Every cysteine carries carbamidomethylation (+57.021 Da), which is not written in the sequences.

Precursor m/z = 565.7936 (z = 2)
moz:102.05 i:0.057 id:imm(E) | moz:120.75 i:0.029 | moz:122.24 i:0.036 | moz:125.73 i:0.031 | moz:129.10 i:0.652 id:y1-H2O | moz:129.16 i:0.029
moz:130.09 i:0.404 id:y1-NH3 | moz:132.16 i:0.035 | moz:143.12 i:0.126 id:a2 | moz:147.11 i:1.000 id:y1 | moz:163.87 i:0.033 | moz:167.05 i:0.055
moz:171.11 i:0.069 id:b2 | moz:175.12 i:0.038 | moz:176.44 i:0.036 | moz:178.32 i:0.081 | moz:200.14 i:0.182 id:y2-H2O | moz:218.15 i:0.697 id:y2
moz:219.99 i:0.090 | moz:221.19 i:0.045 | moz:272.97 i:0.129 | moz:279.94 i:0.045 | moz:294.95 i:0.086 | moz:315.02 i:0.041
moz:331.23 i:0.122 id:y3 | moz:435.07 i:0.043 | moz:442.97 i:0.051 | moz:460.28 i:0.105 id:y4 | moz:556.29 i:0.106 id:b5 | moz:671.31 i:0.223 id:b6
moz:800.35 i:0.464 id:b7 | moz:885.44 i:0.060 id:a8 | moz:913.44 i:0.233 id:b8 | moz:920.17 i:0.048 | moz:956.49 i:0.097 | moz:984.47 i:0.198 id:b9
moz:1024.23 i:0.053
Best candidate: AVRNDDELAK 99%
Formula: C46H79N15O18 | Mass error: -0.1 ppm | Backbone bonds with an ion: 6 of 9 | Termini: one end was not made by the enzyme

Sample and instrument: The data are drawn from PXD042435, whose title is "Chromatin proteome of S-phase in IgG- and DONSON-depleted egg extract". Derived from Xenopus laevis. Sample details: material: egg extract replicating chromatin; fraction: band 10. Cleaved with trypsin. Note that the instrument was Orbitrap Fusion Lumos.